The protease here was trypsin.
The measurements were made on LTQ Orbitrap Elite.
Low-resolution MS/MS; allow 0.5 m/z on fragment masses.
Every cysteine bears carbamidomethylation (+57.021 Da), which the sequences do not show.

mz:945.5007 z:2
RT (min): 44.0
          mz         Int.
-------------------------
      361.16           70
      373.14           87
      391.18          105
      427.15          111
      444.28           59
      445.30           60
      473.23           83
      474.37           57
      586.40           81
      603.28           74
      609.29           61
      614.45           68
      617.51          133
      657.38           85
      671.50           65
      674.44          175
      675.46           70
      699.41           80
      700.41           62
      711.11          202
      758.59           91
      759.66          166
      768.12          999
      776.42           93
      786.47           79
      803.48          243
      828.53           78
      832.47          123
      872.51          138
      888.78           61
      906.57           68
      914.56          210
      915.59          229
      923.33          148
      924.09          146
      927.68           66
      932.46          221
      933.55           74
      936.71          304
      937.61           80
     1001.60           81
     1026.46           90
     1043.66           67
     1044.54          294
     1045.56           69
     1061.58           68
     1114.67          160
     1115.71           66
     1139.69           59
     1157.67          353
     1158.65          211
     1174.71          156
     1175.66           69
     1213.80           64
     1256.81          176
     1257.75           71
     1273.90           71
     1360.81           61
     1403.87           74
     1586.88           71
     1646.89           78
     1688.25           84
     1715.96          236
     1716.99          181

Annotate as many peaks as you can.
617.51: b5; 657.38: y5-NH3; 674.44: y5; 675.46: y5 M+1; 699.41: b6-NH3; 711.11: y11++; 768.12: y12++; 786.47: y6-NH3; 803.48: y6; 832.47: y13++; 914.56: y7-H2O; 915.59: y7-NH3; 932.46: y7; 933.55: y7 M+1; 936.71: parent-H2O++; 1043.66: y8-H2O; 1044.54: y8-NH3; 1045.56: y8-NH3 M+1; 1061.58: y8; 1157.67: y9-NH3; 1158.65: y9-NH3 M+1; 1174.71: y9; 1175.66: y9 M+1; 1403.87: y11-NH3; 1586.88: b13; 1646.89: y13-NH3; 1715.96: b14; 1716.99: b14 M+1

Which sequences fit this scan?
IIENFVLEEETIRER (prob. 0.99)